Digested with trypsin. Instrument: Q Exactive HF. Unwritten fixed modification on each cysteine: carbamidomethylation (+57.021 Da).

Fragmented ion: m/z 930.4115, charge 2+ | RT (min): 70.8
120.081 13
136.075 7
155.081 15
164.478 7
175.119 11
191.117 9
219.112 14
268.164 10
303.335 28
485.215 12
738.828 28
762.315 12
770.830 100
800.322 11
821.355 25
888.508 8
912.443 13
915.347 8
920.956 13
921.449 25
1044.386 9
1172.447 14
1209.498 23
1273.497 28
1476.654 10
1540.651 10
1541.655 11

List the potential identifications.
FATPGITQEDAEDM[+15.9949]YR (confidence 0.99)

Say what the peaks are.
m/z 770.830: y13++
m/z 1273.497: y10
m/z 738.828: y13-CH4SO++
m/z 821.355: y14++
m/z 1209.498: y10-CH4SO
m/z 155.081: PG internal
m/z 219.112: b2
m/z 1172.447: y9
m/z 120.081: imm. F
m/z 485.215: y3
m/z 762.315: y13-NH3++
m/z 800.322: y6
m/z 175.119: y1
m/z 1541.655: y13 isotope
m/z 1476.654: y13-CH4SO
m/z 268.164: PGI internal
m/z 1540.651: y13
m/z 1044.386: y8
m/z 191.117: a2
m/z 915.347: y7
m/z 136.075: imm. Y

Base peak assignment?
The signal at m/z 770.830 is annotated y13++: the last 13 residues (PGITQEDAEDMYR), charge 2+.

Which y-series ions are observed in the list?
y1, y3, y6, y7, y8, y9, y10, y13 and y14.

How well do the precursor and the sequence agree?
Calculated m/z: 930.4094; error: +2.2 ppm.

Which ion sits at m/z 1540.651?
What appears at m/z 1540.651 is y13, namely the last 13 residues (PGITQEDAEDMYR), charge 1+.